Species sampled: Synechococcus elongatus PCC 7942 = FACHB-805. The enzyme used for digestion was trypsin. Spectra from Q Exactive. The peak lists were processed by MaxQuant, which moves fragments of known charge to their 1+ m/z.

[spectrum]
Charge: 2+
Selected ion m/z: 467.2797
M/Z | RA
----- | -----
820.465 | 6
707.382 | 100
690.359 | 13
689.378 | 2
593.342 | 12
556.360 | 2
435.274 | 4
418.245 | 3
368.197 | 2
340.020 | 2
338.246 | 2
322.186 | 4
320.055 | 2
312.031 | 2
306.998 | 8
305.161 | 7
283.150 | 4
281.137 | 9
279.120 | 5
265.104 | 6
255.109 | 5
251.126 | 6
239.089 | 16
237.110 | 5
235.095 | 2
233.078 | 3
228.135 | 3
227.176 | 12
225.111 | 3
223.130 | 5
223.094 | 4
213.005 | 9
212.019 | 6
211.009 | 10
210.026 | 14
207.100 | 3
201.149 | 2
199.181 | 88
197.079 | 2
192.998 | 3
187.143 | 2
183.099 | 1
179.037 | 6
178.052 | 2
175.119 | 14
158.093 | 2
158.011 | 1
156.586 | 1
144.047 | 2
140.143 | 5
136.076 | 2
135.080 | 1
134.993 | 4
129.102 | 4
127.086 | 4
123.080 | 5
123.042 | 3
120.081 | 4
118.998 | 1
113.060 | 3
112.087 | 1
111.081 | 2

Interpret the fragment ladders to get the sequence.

The precursor is at m/z 467.2797, its charge is 2+, and its neutral mass is 932.545 Da.

y series, read from the C-terminus, starting from water plus a proton (19.018):
y1 175.119: +156.101 = R
y2 322.186: +147.067 = F
y3 435.274: +113.088 = L/I
y5 593.342: +158.068 = a gap that could be A + S, or G + T
y6 707.382: +114.040 = N
y7 820.465: +113.083 = L/I
Gap from the last y ion to MH+: 113.09 = L/I

Combined: LLN(158.068 Da)LFR. These steps give only the mass of each gap. Any L could be I.

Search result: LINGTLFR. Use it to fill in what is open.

158.068 = GT (calculated 158.069)
Its calculated mass is 932.544 Da, and the precursor gives 932.545.

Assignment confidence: almost certain, 99%
Fragment assignments: {"175.12": "y1", "322.19": "y2", "435.27": "y3", "593.34": "y5", "707.38": "y6", "820.47": "y7", "227.18": "b2", "158.09": "y1-NH3", "305.16": "y2-NH3", "418.25": "y3-NH3", "689.38": "y6-H2O", "690.36": "y6-NH3", "199.18": "a2", "228.14": "internal-IN", "112.09": "imm R-NH3", "120.08": "imm F"}